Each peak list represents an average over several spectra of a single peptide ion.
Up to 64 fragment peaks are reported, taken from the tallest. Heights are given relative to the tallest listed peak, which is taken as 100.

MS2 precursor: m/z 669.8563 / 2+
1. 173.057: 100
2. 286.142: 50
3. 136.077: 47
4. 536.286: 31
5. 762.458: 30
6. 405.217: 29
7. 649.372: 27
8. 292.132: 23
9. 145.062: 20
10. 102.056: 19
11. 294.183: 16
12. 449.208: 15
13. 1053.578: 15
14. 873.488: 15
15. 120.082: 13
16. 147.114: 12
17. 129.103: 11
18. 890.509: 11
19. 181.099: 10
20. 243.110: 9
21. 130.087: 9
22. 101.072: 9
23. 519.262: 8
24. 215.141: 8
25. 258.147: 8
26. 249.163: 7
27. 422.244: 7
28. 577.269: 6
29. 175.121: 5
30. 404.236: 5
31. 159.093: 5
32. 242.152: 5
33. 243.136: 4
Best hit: [+43.0058]-EIYQLINQFK - 0.99
Formula: C62H95N15O18 | Monoisotopic mass: 1337.6980 Da | Organism: Escherichia coli | Order not shown by the fragments: none
Peaks accounted for:
  147.114 y1
  294.183 y2
  422.244 y3
  536.286 y4
  649.372 y5
  762.458 y6
  890.509 y7
  1053.578 y8
  173.057 b1
  286.142 b2
  449.208 b3
  577.269 b4
  129.103 y1-H2O
  130.087 y1-NH3
  404.236 y3-H2O
  405.217 y3-NH3
  519.262 y4-NH3
  873.488 y7-NH3
  145.062 a1
  258.147 a2
  242.152 internal QL
  243.110 internal NQ
  292.132 internal YQ
  101.072 immonium Q
  102.056 immonium E
  120.082 immonium F
  136.077 immonium Y

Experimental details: The sample material stems from Escherichia coli. Peptides were fragmented with HCD.